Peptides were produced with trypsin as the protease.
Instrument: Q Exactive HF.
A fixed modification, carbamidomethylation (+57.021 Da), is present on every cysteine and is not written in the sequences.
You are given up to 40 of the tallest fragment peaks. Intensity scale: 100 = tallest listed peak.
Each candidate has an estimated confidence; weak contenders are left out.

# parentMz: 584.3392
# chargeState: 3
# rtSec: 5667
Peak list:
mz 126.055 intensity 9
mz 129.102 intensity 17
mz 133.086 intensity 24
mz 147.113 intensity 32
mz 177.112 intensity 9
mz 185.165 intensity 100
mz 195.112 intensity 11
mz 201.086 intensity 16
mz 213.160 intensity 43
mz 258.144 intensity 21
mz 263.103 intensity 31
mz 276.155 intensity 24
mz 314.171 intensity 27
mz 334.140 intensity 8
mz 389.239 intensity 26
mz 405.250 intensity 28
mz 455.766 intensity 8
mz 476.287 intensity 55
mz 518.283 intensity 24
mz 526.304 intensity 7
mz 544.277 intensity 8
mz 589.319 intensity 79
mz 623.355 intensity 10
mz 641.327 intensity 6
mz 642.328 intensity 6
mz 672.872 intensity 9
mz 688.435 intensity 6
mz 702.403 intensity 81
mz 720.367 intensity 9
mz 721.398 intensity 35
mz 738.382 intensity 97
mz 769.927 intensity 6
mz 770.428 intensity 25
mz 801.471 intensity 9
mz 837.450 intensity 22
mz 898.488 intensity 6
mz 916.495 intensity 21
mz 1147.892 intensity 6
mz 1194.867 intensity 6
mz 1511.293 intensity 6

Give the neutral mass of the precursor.
Multiplying (m/z − 1.00728) by 3 gives a neutral mass of 1749.996 Da.

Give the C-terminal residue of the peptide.
K, that is, lysine.

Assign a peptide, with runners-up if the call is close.
LVPPPLAFDVLAEIEK, secure

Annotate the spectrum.
147.113 (y1) | 276.155 (y2) | 389.239 (y3) | 518.283 (y4) | 589.319 (y5) | 702.403 (y6) | 801.471 (y7) | 916.495 (y8) | 672.872 (y12²⁺) | 721.398 (y13²⁺) | 769.927 (y14²⁺) | 213.160 (b2) | 688.435 (b7) | 129.102 (y1-H2O) | 258.144 (y2-H2O) | 898.488 (y8-H2O) | 185.165 (a2) | 195.112 (int PP) | 201.086 (int AE) | 263.103 (int FD) | 314.171 (int LAE) | 334.140 (int AFD) | 405.250 (int PPPL) | 476.287 (int PPPLA) | 526.304 (int PPLAF) | 544.277 (int PLAFD) | 623.355 (int PPPLAF) | 641.327 (int PPLAFD)

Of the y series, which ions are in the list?
y1, y2, y3, y4, y5, y6, y7, y8, y12, y13 and y14.

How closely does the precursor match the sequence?
Since the calculated m/z is 584.3378, the error works out to +2.3 ppm.

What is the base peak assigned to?
m/z 185.165, ion a2, the first 2 residues (LV), charge 1+, minus CO.